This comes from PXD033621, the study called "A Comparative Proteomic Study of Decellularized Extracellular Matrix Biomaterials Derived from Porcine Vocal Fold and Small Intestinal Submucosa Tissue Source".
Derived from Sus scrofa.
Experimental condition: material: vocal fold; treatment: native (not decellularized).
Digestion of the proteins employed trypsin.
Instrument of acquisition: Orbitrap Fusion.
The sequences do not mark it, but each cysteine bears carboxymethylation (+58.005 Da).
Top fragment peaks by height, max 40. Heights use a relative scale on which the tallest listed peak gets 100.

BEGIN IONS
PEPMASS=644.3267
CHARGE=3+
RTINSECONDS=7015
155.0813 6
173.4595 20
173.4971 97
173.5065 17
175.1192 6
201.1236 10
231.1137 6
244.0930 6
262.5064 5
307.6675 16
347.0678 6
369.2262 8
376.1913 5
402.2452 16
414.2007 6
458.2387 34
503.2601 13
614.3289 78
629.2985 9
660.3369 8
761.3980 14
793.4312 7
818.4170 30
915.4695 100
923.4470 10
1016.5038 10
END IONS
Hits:
  GGADLFVENLPGFPDNIR (90%)
Modifications: none; Molecular formula: C87H131N23O27; Monoisotopic mass: 1929.9585 Da; Precursor error: -0.1 ppm
Peak assignments: {"155.0813": "int. PG", "175.1192": "y1", "244.0930": "int. EN", "307.6675": "y5 2+", "402.2452": "y3", "414.2007": "b5", "458.2387": "y8 2+", "614.3289": "y5", "660.3369": "b7", "761.3980": "y6", "818.4170": "y7", "915.4695": "y8", "1016.5038": "b10"}